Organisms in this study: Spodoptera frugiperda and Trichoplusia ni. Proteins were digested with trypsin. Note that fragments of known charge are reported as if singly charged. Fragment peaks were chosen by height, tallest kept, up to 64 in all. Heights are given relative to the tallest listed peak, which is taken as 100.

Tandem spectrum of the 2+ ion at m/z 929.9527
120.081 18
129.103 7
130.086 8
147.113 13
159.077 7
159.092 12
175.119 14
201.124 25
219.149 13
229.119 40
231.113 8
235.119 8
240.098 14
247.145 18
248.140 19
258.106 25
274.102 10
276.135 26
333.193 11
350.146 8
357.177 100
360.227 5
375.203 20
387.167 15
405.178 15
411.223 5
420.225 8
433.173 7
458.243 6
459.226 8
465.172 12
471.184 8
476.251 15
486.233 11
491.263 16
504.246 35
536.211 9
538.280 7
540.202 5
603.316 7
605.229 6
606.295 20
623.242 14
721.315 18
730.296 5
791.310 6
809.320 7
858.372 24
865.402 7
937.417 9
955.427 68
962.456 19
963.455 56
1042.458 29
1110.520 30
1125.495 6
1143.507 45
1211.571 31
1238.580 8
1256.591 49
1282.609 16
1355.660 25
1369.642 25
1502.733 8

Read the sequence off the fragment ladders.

Precursor at m/z 929.9527 and 2+, hence neutral mass 1857.891 Da.

y-ion series, C-terminus onward, starting at 19.018 (water plus a proton):
y1 147.113: +128.095 = K
y2 333.193: +186.080 = W
y3 420.225: +87.032 = S
y4 491.263: +71.038 = A
y5 606.295: +115.032 = D
y6 721.315: +115.020 = D
y7 858.372: +137.057 = H
y8 955.427: +97.055 = P
y9 1042.458: +87.031 = S
y10 1143.507: +101.049 = T
y11 1256.591: +113.084 = L/I
y12 1355.660: +99.069 = V
y13 1502.733: +147.073 = F
Delta mass, final y ion to intact peptide (MH+): 356.17 = a gap (residues unknown)

b ions in order from the N-terminus, measured from a proton (1.007):
b2 229.119: +228.112 = possibly D + L/I, or E + V, or M + P
b3 357.177: +128.058 = Q
b4 504.246: +147.069 = F
b5 603.316: +99.070 = V

What the steps support is [228.112]QFVLTSPHDDASWK; they leave the rest open. L = Leu or Ile.

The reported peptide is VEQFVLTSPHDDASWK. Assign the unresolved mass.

228.112 Da is VE, whose residues add up to 228.111.
Whole peptide: calculated 1857.890 Da, measured 1857.891.

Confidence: 0.99
Fragment matches: 120.081 immonium F; 129.103 y1-H2O; 130.086 y1-NH3; 147.113 y1; 159.077 internal AS; 159.092 immonium W; 201.124 a2; 219.149 internal FV-CO; 229.119 b2; 235.119 internal PH; 240.098 internal EQ-H2O; 247.145 internal FV; 248.140 internal QF-CO; 258.106 internal EQ; 274.102 internal DAS; 276.135 internal QF; 333.193 y2; 350.146 internal PHD; 357.177 b3; 360.227 internal FVL; 375.203 internal QFV; 387.167 internal EQF-H2O; 405.178 internal EQF; 420.225 y3; 465.172 internal PHDD; 476.251 a4; 486.233 b4-H2O; 491.263 y4; 504.246 b4; 536.211 internal PHDDA; 603.316 b5; 606.295 y5; 623.242 internal PHDDAS; 721.315 y6; 858.372 y7; 937.417 y8-H2O; 955.427 y8; 1042.458 y9; 1125.495 y10-H2O; 1143.507 y10; 1238.580 y11-H2O; 1256.591 y11; 1355.660 y12; 1502.733 y13